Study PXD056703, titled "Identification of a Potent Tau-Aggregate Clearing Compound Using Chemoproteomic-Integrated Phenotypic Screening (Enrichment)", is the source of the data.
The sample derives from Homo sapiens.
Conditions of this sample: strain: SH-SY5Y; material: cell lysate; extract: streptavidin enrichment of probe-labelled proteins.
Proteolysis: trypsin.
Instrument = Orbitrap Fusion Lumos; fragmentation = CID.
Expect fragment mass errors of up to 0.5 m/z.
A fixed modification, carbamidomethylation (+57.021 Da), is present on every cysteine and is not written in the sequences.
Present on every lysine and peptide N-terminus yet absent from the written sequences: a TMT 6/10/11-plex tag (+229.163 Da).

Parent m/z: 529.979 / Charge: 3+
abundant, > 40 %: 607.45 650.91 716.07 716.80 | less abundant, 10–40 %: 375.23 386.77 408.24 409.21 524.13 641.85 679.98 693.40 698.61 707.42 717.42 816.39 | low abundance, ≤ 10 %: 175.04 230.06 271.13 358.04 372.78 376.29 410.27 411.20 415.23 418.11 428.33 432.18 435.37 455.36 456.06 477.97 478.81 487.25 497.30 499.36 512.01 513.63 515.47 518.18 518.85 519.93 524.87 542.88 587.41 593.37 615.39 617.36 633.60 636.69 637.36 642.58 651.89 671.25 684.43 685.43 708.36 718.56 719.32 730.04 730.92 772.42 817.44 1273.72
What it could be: {"GQKPSQESLR": "99%"}
Modified residues: only the fixed ones
Formula: C62[13C]8H120N18[15N]2O21
Explained intensity: 40%
Backbone bonds with an ion: 8 of 9
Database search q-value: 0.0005
Precursor neutral mass: 1586.915 Da
Fragment assignments:
175.04: y1
375.23: y3
376.29: y3 iso1
386.77: b3 2+
478.81: b5 2+
524.13: p-H2O 3+
542.88: b6 2+
587.41: y8 2+
607.45: b7 2+
641.85: b8-H2O 2+
650.91: b8 2+
698.61: b9-H2O 2+
707.42: b9 2+
719.32: y6
816.39: y7
817.44: y7 iso1